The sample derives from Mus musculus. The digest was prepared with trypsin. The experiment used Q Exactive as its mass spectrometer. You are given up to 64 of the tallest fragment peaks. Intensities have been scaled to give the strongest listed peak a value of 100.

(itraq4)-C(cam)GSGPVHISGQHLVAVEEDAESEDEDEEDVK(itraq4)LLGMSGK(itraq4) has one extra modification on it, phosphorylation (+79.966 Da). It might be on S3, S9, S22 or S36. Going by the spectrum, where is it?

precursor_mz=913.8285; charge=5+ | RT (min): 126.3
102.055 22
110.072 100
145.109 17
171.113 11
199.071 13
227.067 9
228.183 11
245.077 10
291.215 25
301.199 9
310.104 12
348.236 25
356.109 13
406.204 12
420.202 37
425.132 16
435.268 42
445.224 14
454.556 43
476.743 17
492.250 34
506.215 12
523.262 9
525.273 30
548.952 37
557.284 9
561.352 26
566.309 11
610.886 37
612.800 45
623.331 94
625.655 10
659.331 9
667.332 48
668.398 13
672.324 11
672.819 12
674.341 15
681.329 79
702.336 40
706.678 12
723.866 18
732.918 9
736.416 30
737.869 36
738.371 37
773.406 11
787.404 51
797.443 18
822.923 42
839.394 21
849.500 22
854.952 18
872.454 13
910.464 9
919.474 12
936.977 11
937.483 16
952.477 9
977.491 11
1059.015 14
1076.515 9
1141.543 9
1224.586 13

Position of the modification: S22. Written out: (itraq4)-C(cam)GSGPVHISGQHLVAVEEDAES(ph)EDEDEEDVK(itraq4)LLGMSGK(itraq4). It is S22, and not S9, that fits b11++ at 612.800, b12++ at 681.329 and b14++ at 787.404. With the modification on S22 there is a fit to y3 at 435.268, y9++ at 610.886 and y5 at 623.331; with it on S36 there is not. S22 accounts for b11++ at 612.800, b12++ at 681.329 and b14++ at 787.404, which S3 cannot do.

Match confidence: 99%
Peak assignments: 291.215 (y1); 348.236 (y2); 435.268 (y3); 566.309 (y4); 623.331 (y5); 736.416 (y6); 849.500 (y7); 561.352 (y8++); 610.886 (y9++); 668.398 (y10++); 732.918 (y11++); 797.443 (y12++); 854.952 (y13++); 919.474 (y14++); 506.215 (b4); 702.336 (b6); 839.394 (b7); 420.202 (b7++); 952.477 (b8); 476.743 (b8++); 1224.586 (b11); 612.800 (b11++); 681.329 (b12++); 454.556 (b12+++); 737.869 (b13++); 492.250 (b13+++); 787.404 (b14++); 525.273 (b14+++); 822.923 (b15++); 548.952 (b15+++); 872.454 (b16++); 936.977 (b17++); 1059.015 (b19++); 910.464 (y14-H2O++); 672.324 (b12-H2O++); 672.819 (b12-NH3++); 674.341 (a6); 171.113 (internal VA); 227.067 (internal ED-H2O); 245.077 (internal ED); 102.055 (immonium E); 110.072 (immonium H); 145.109 (cleaved tag); 738.371 (b13++ iso1); 937.483 (b17++ iso1)